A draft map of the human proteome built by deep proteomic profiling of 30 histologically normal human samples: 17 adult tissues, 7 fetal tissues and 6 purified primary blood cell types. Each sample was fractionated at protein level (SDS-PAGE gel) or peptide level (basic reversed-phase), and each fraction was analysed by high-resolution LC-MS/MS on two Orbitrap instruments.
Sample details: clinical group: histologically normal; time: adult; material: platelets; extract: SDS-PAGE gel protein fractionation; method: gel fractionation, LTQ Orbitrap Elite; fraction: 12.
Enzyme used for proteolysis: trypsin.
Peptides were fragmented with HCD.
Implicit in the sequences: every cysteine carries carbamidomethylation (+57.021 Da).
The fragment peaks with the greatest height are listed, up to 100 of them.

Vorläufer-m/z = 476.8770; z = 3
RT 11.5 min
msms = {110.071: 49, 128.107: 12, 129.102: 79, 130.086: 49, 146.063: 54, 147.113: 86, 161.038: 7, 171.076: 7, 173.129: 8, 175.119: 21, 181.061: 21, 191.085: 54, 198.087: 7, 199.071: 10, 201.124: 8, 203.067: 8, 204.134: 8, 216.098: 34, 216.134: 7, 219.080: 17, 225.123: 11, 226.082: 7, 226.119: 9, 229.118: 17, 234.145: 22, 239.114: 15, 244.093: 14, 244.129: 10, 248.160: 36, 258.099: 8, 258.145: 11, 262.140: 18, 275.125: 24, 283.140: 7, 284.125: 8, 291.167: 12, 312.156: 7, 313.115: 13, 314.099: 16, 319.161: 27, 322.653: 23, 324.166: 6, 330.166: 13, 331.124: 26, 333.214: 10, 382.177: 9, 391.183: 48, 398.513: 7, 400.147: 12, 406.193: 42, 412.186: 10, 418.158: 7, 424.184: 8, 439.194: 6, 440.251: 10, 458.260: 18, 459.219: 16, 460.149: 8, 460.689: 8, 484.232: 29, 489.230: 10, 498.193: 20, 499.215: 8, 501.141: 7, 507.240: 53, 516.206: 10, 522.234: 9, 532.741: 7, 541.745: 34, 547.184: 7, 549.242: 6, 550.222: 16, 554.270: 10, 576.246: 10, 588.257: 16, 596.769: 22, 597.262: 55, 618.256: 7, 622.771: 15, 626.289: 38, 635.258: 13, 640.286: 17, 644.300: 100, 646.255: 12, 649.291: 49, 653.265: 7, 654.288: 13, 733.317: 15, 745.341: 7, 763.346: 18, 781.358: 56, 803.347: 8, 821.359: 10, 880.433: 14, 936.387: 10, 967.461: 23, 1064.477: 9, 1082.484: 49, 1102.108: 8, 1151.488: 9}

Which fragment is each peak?
y(1) = 147.113; y(2) = 262.140; y(3) = 319.161; y(4) = 406.193; y(5) = 507.240; y(6) = 644.300; y(6)(2+) = 322.653; y(7) = 781.358; y(7)(2+) = 391.183; y(8) = 880.433; y(9) = 967.461; y(9)(2+) = 484.232; y(10) = 1082.484; y(10)(2+) = 541.745; y(12)(2+) = 649.291; b(2) = 219.080; y(1)-18 = 129.102; y(1)-17 = 130.086; y(2)-18 = 244.129; y(5)-18 = 489.230; y(6)-18 = 626.289; y(7)-18 = 763.346; y(7)-18(2+) = 382.177; y(10)-18 = 1064.477; y(10)-18(2+) = 532.741; y(11)-18(2+) = 596.769; y(11)-17(2+) = 597.262; y(12)-18(2+) = 640.286; a(2) = 191.085; int. SQ-18 = 198.087; int. DS = 203.067; int. SQ = 216.098; int. HT = 239.114; int. QD = 244.093; int. HH = 275.125; int. SQD-18 = 313.115; int. SVH = 324.166; int. SQD = 331.124; int. SQDS = 418.158; int. DSVH = 439.194; imm(H) = 110.071

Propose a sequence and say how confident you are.
MSQDSVHHTSGDK [firm]

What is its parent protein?
Src kinase-associated phosphoprotein 2 (SKAP2, O75563), residues 282 to 294.